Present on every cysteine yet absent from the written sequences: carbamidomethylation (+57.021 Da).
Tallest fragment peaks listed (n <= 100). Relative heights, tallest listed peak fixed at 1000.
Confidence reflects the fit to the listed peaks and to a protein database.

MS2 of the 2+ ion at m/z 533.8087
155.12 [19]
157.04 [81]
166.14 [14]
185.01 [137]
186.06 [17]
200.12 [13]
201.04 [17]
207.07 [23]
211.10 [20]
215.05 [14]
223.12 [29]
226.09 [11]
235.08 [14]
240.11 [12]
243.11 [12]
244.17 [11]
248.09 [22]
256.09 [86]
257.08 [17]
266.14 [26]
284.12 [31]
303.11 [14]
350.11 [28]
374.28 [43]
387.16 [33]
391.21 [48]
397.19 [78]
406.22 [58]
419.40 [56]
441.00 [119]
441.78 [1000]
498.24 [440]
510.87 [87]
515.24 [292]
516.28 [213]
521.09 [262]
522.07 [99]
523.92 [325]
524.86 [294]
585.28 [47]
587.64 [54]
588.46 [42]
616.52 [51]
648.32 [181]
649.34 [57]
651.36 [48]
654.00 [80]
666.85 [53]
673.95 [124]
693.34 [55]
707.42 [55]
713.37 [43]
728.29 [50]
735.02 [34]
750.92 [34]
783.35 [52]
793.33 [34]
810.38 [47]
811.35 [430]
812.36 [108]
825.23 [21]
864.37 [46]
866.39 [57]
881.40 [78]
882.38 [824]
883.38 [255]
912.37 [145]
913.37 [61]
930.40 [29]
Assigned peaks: {"y2": 284.12, "y3": 397.19, "y5": 648.32, "y6": 811.35, "y6 2+": 406.22, "y7": 882.38, "y7 2+": 441.78, "y8 2+": 498.24, "b2": 185.01, "b3": 256.09, "b7": 783.35, "b8": 912.37, "y2-H2O": 266.14, "y4-H2O": 515.24, "y6-H2O": 793.33, "y7-H2O": 864.37, "a2": 157.04, "y5 isotope": 649.34, "y6 isotope": 812.36, "y7 isotope": 883.38, "b8 isotope": 913.37}
Call: ALAYDK(+8.01)LEK(+8.01), probability 99%
Molecular formula: C36[13C]12H79N7[15N]4O15 | Theoretical neutral mass: 1065.6041 Da | Precursor error: -1.2 ppm | Share of listed intensity explained: 60% | From protein: Myosin-10 (MYH10, P35580) | Taxon: Homo sapiens | Observed mass: 1065.603 Da

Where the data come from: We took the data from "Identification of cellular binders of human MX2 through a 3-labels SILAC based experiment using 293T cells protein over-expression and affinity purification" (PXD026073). Organism of origin: Homo sapiens. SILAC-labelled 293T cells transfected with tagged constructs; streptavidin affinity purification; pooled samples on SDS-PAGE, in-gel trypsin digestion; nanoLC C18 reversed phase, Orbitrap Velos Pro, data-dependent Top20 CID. Experimental condition: strain: 293T; material: cell lysate; extract: streptavidin affinity purification. Protease for the digest: trypsin. Instrument for these spectra: LTQ Orbitrap Velos. Fragment tolerance: 0.5 m/z.